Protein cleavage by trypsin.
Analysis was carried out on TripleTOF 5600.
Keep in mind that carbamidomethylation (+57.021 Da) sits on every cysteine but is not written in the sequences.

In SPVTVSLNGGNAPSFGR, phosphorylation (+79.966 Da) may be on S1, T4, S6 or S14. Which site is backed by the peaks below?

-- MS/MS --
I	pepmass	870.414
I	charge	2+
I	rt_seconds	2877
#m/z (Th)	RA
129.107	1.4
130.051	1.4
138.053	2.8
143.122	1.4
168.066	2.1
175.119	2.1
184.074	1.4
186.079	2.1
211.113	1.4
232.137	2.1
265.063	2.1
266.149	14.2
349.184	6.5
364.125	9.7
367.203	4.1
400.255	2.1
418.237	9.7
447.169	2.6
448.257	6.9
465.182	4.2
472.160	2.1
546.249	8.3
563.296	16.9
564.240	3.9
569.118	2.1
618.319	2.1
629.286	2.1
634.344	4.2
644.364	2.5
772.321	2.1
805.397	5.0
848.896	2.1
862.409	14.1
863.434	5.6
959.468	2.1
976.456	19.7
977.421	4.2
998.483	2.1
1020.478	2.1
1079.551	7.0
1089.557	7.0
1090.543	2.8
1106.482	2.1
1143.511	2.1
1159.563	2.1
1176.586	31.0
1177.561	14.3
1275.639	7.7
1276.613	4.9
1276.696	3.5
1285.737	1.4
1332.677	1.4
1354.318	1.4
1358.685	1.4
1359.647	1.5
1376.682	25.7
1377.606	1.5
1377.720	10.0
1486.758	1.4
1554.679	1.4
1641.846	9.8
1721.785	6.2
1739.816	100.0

The site turns out to be S1: S[+79.9663]PVTVSLNGGNAPSFGR. Looking at b2 at 265.063, b3 at 364.125 and y14 at 1376.682, the match is with S1, not with T4. S1 fits b3 at 364.125, y13 at 1275.639 and y14 at 1376.682; the alternative, S6, fails to. The modification must be on S1, not on S14, to fit y5 at 563.296, y10 at 976.456 and y14 at 1376.682.

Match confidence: 90%
Assigned peaks: y1 = 175.119 | y2 = 232.137 | y5 = 563.296 | y8 = 805.397 | y9 = 862.409 | y10 = 976.456 | y11 = 1089.557 | y12 = 1176.586 | y13 = 1275.639 | y14 = 1376.682 | b2 = 265.063 | b3 = 364.125 | b4 = 465.182 | b5 = 564.240 | b11 = 1106.482 | y12-NH3 = 1159.563 | y14-H2O = 1358.685 | y14-NH3 = 1359.647 | b3-H3PO4 = 266.149 | b4-H3PO4 = 367.203 | b4-H2O = 447.169 | b12-H3PO4 = 1079.551 | prec = 1739.816